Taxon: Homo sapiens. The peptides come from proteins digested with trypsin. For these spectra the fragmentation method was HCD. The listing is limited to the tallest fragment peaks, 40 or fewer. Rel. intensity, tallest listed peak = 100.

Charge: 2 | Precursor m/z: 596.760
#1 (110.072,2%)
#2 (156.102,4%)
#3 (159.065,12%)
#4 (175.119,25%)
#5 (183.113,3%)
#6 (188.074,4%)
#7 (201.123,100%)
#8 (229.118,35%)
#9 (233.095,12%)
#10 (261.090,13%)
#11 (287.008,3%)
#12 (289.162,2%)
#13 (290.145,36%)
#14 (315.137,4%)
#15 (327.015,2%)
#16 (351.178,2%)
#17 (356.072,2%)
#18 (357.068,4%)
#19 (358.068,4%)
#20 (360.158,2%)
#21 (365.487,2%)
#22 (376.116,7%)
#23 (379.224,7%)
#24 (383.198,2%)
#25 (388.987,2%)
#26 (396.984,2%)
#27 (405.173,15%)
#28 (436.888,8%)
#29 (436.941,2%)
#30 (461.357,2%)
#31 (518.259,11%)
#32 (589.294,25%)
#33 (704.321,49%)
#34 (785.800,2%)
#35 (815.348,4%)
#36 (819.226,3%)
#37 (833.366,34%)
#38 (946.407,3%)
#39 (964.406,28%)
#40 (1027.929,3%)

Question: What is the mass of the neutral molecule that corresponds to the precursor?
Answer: 1191.505 Da [(m/z − 1.00728) × 2].

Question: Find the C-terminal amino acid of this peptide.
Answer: Residue: arginine (R).

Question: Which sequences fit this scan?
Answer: DIMEDAIDN[+0.9840]R (confidence 0.99)

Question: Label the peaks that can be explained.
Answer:
175.119	y1
290.145	y2
405.173	y3
518.259	y4
589.294	y5
704.321	y6
833.366	y7
964.406	y8
229.118	b2
360.158	b3
815.348	y7-H2O
201.123	a2
233.095	int. ME-CO
261.090	int. ME
376.116	int. MED

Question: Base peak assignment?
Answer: At m/z 201.123 the ion is a2, which denotes the first 2 residues (DI), charge 1+, minus CO.

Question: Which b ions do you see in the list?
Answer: b2 and b3.

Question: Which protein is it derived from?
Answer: Syntaxin-binding protein 3 (STXBP3, O00186), residues 480 to 489.

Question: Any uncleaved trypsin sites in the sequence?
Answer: No missed sites.